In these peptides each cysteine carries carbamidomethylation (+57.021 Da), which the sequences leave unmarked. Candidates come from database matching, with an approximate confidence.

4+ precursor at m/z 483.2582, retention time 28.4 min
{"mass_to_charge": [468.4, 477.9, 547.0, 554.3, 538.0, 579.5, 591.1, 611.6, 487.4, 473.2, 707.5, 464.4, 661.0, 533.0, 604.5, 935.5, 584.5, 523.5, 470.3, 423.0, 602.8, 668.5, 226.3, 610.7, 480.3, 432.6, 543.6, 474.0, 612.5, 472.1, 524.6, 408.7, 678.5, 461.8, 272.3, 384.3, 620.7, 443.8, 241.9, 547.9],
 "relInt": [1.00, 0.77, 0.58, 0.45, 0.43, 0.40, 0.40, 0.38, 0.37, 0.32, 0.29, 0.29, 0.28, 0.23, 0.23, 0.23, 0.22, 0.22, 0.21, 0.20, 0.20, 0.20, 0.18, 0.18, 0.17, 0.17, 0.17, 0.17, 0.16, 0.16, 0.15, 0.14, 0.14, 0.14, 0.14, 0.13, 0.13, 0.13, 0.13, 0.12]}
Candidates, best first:
- AAQHDLHATFMPKPIPR	firm, 99%
Modified residues: none
Precursor mass error: -0.3 ppm
Share of listed intensity explained: 39%
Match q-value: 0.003
Neutral mass: 1929.004 Da
Peptide ends: one end was not made by the enzyme
Matched peaks:
272.3: y2
241.9: y4²⁺
610.7: y5
707.5: y6
579.5: y10²⁺
432.6: y11³⁺
470.3: y12³⁺
554.3: y14³⁺
620.7: y16³⁺
523.5: b5
423.0: b8²⁺
473.2: b9²⁺
547.0: b10²⁺
661.0: b12²⁺
538.0: b10-H2O²⁺

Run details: Experimental condition: run type: fraction series; organism: Candidatus Nanohaloarchaeum antarcticus with Halorubrum lacusprofundi (enrichment co-culture); material: cells (whole cell protein extract); extract: SDS-PAGE gel slice, in-gel trypsin digest; fraction: gel slice 52-95 kDa. Protein digestion was performed with trypsin. Instrument = Orbitrap Fusion Lumos. MS2 resolution: low (0.5 m/z tolerance).